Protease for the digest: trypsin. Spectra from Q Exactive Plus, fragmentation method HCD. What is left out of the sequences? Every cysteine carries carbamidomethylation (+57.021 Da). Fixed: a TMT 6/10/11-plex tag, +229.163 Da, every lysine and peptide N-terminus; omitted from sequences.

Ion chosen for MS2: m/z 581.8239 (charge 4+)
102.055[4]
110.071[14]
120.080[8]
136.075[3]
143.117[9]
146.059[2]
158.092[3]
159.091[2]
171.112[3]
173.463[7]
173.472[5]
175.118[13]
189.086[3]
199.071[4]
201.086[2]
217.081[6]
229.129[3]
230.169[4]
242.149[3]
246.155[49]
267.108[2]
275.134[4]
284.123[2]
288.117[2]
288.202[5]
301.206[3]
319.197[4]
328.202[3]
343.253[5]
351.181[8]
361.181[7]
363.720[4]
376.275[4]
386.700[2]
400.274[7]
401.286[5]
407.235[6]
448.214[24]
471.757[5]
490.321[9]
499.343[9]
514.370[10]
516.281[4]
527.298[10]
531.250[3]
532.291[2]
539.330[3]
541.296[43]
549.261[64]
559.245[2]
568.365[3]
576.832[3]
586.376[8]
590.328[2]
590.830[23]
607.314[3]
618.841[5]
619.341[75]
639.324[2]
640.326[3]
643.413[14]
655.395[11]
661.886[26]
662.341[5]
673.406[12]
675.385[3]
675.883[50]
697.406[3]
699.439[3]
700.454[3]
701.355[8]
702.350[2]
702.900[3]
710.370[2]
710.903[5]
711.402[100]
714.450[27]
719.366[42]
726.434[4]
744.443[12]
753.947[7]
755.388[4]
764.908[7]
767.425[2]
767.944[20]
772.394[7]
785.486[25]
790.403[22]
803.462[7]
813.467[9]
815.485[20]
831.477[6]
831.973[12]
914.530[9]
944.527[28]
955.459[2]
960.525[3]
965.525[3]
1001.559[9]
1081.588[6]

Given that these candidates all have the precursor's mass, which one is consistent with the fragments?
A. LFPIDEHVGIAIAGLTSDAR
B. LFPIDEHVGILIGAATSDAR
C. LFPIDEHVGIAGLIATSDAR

A: LFPIDEHVGIAIAGLTSDAR.

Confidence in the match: 99%
Annotation: 175.118 y1; 246.155 y2; 361.181 y3; 448.214 y4; 549.261 y5; 275.134 y5^2; 662.341 y6; 719.366 y7; 790.403 y8; 343.253 b1; 490.321 b2; 700.454 b4; 815.485 b5; 944.527 b6; 1081.588 b7; 541.296 b7^2; 590.830 b8^2; 619.341 b9^2; 675.883 b10^2; 711.402 b11^2; 767.944 b12^2; 803.462 b13^2; 831.973 b14^2; 158.092 y1-NH3; 229.129 y2-NH3; 531.250 y5-H2O; 701.355 y7-H2O; 351.181 y7-H2O^2; 772.394 y8-H2O; 386.700 y8-H2O^2; 532.291 b7-H2O^2; 143.117 internal GI-CO; 171.112 internal GI; 189.086 internal TS; 242.149 internal GIA; 267.108 internal EH; 102.055 imm E; 110.071 imm H; 120.080 imm F; 230.169 intact tag
Probably co-isolated: AVVSSASEAAELLLR (3+, m/z 582.34): 288.202 y2; 400.274 b2; 401.286 y3; 499.343 b3; 514.370 y4; 586.376 b4; 643.413 y5; 673.406 b5; 714.450 y6; 744.443 b6; 785.486 y7; 831.477 b7; 914.530 y8; 1001.559 y9